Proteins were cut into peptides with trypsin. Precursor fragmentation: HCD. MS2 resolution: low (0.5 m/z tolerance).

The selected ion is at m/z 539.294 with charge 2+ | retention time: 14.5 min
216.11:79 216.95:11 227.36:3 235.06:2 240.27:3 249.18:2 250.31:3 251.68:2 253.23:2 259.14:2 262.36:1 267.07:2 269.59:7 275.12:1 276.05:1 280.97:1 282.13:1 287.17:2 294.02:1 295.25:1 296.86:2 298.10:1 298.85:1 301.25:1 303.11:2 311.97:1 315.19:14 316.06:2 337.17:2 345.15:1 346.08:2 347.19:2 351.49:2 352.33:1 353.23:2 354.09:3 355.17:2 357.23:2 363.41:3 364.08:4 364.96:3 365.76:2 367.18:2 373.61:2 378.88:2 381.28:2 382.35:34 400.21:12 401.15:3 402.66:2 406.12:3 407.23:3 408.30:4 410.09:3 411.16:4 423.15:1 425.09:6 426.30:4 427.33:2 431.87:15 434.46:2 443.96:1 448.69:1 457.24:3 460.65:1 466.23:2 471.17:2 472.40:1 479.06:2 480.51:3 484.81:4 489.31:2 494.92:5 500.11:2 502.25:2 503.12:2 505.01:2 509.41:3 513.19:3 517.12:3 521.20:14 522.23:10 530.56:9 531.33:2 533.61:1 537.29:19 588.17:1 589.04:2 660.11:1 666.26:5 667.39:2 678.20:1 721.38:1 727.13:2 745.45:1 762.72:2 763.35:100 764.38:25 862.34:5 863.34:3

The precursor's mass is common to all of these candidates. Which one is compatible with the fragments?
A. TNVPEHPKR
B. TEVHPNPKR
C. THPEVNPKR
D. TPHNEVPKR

Chosen: A (TNVPEHPKR). Match counts for b and y ions: 12 for A, 3 for B, 3 for C and 5 for D.

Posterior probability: 0.99
Matched peaks: y6 (763.35), b2 (216.11), y6²⁺ or y3-H2O (382.35), y6 M+1 (764.38), y4 (537.29), y7²⁺ (431.87), b3 (315.19), y3 (400.21), parent-H2O²⁺ (530.56), y5 (666.26), y3 M+1 (401.15), a3 (287.17), y5 M+1 (667.39)